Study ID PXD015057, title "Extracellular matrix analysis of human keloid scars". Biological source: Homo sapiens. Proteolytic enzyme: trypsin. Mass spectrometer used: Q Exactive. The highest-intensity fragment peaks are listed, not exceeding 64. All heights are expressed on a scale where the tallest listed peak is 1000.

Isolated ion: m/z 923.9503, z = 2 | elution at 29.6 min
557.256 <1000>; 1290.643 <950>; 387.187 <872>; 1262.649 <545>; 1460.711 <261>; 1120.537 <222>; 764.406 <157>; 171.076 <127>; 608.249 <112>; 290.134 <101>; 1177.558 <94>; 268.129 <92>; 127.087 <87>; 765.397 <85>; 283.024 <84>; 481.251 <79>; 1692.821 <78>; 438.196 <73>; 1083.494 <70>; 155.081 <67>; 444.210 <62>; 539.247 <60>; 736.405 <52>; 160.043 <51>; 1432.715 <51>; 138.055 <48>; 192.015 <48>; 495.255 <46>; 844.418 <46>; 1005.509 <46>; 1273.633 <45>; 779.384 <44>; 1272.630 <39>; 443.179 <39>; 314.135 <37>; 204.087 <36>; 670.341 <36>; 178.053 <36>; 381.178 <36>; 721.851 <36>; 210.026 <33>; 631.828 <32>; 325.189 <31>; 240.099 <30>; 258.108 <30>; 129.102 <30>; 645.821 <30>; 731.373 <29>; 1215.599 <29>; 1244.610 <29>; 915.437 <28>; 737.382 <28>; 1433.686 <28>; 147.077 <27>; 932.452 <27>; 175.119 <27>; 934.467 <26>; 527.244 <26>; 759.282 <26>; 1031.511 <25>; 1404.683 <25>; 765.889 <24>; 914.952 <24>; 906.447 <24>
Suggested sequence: EPKDSLGDSGYASQHKK
Estimated confidence: 0.85
Next best: n/a
Modifications: none
Precursor mass error: +0.2 ppm
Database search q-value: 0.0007
From protein: Forkhead box protein N3 (FOXN3, O00409)
Assignments: 129.102 (y1-H2O+) | 481.251 (int SQHK) | 539.247 (b5-H2O+) | 557.256 (b5+) | 645.821 (y12++) | 670.341 (b6+) | 914.952 (parent-H2O++) | 915.437 (parent-NH3++) | 1005.509 (y9+) | 1120.537 (y10+) | 1177.558 (y11+) | 1272.630 (y12-H2O+) | 1273.633 (y12-H2O+ M+1) | 1290.643 (y12+)